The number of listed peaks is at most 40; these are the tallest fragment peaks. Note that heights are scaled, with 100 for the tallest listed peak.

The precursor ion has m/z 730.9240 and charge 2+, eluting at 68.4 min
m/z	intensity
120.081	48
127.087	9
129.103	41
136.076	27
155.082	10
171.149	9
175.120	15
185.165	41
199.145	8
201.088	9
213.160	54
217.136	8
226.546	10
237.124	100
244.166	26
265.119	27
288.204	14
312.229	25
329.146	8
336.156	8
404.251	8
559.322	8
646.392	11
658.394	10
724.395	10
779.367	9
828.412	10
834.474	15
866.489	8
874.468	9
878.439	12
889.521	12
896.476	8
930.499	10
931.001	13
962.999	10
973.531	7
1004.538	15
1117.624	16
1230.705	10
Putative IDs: {"VIVVTDPVAYKVTG": "60%"}
Neutral mass: 1459.833 Da
Interpreted peaks: 404.251 y4+; 834.474 y8+; 213.160 b2+; 312.229 b3+; 185.165 a2+; 559.322 int(PVAYK); 658.394 int(PVAYKV); 136.076 immonium Y

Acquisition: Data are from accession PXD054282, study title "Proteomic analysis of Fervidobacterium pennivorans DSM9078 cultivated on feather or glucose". Origin (species): Fervidobacterium pennivorans DSM 9078. Proteins were extracted by bead-beating, briefly run into SDS-PAGE as a single band, alkylated and digested with trypsin. Peptides were analysed on an Orbitrap Exploris 480 in data-dependent mode and quantified by spectral counting. Experimental condition: strain: DSM 9078; genome: CP003260. The digesting enzyme was trypsin. The mass spectrometer was Orbitrap Exploris 480.